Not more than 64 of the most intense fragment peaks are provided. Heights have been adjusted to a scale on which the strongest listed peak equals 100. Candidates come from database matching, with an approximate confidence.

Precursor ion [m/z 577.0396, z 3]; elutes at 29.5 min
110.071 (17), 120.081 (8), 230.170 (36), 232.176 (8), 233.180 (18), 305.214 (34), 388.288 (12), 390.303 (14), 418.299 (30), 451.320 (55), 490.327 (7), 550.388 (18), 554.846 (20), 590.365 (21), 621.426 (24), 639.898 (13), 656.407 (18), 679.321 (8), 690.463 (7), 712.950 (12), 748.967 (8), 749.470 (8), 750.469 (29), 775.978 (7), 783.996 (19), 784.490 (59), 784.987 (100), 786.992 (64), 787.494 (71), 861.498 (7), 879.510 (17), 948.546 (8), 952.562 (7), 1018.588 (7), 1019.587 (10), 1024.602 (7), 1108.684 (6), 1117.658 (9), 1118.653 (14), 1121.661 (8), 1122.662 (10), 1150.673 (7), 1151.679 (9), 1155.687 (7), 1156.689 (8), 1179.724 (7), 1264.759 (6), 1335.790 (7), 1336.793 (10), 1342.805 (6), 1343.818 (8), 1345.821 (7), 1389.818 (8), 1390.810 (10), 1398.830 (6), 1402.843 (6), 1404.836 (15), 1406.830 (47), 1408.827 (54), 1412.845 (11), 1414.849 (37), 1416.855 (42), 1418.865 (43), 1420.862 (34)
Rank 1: [TMTpro]-IK[TMTpro]EEAVK[TMTpro] 99%
Formula: C60[13C]21H140N12[15N]6O21
Mass error: +0.2 ppm
Explained intensity: 26%
Protein's organism: Homo sapiens
Measured neutral mass: 1728.097 Da
Residues the ladder does not order: none
Marked peaks:
110.071 17 ?
120.081 8 ?
230.170 36 ?
232.176 8 ?
233.180 18 ?
305.214 34 intact tag
388.288 12 ?
390.303 14 a1+
418.299 30 b1+
451.320 55 y1+
490.327 7 b3++
550.388 18 y2+
554.846 20 b4++
590.365 21 b5++
621.426 24 y3+
639.898 13 b6++
656.407 18 y6++
679.321 8 ?
690.463 7 ?
712.950 12 ?
748.967 8 ?
749.470 8 ?
750.469 29 y4+
775.978 7 ?
783.996 19 ?
784.490 59 ?
784.987 100 ?
786.992 64 ?
787.494 71 ?
861.498 7 y5-H2O+
879.510 17 y5+
948.546 8 ?
952.562 7 ?
1018.588 7 ?
1019.587 10 ?
1024.602 7 ?
1108.684 6 b4+
1117.658 9 ?
1118.653 14 ?
1121.661 8 ?
1122.662 10 ?
1150.673 7 ?
1151.679 9 ?
1155.687 7 ?
1156.689 8 ?
1179.724 7 b5+
1264.759 6 ?
1335.790 7 ?
1336.793 10 ?
1342.805 6 ?
1343.818 8 ?
1345.821 7 ?
1389.818 8 ?
1390.810 10 ?
1398.830 6 ?
1402.843 6 ?
1404.836 15 ?
1406.830 47 ?
1408.827 54 ?
1412.845 11 ?
1414.849 37 ?
1416.855 42 ?
1418.865 43 ?
1420.862 34 ?

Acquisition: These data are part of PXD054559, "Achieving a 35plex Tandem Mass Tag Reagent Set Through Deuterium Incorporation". The sample under study is from Homo sapiens. Conditions of this sample: material: cells. Proteolysis: trypsin. The experiment used HCD for fragmentation.